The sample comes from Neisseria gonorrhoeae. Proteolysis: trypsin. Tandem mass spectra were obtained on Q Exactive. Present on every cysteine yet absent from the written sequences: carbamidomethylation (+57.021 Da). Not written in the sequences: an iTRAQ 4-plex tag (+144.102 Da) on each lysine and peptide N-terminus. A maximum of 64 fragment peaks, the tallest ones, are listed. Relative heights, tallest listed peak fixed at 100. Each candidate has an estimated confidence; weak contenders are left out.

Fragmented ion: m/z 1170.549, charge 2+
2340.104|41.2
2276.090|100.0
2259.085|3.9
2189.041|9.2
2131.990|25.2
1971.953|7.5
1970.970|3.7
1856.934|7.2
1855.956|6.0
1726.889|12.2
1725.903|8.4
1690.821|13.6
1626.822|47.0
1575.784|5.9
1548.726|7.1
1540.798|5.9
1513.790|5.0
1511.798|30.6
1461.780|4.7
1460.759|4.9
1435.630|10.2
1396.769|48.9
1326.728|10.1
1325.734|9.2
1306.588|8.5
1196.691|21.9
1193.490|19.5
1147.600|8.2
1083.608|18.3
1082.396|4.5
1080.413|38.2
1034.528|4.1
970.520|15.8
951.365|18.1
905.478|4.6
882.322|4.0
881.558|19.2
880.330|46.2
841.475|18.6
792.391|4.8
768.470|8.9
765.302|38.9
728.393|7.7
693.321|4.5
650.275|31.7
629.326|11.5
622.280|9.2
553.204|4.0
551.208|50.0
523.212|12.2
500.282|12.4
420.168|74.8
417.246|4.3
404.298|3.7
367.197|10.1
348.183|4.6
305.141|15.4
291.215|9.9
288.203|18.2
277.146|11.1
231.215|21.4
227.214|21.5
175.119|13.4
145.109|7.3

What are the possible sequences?
1. CDMVDDAELLELVEM(ox)EIR 99%

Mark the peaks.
{"cleaved tag": 145.11, "y1": 175.12, "a1": 277.15, "y2": 288.20, "b1": 305.14, "y3": 417.25, "b2": 420.17, "y4-CH4SO": 500.28, "a3": 523.21, "b3": 551.21, "a4": 622.28, "y5-CH4SO": 629.33, "b4": 650.28, "y5": 693.32, "y6-CH4SO": 728.39, "b5": 765.30, "y6": 792.39, "y7-CH4SO": 841.48, "b6": 880.33, "y7": 905.48, "b7": 951.37, "y8-CH4SO": 970.52, "y8": 1034.53, "b8": 1080.41, "y9-CH4SO": 1083.61, "y9": 1147.60, "b9": 1193.49, "y10-CH4SO": 1196.69, "b10": 1306.59, "y11-CH4SO": 1325.73, "y11-CH4SO isotope": 1326.73, "y12-CH4SO": 1396.77, "b11": 1435.63, "y12": 1460.76, "y13-CH4SO": 1511.80, "b12": 1548.73, "y13": 1575.78, "y14-CH4SO": 1626.82, "y14": 1690.82, "y16-CH4SO": 1856.93, "y17-CH4SO": 1971.95, "precursor": 2340.10}

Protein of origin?
Elongation factor Tu (tuf1, Q5F5Q8), residues 138 to 155.

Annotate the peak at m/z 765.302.
Peak at m/z 765.302, assigned b5: the first 5 residues (CDMVD), charge 1+.

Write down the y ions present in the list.
y1, y2, y3, y5, y6, y7, y8, y9, y12, y13 and y14.

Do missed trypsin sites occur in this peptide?
Missed cleavages: none.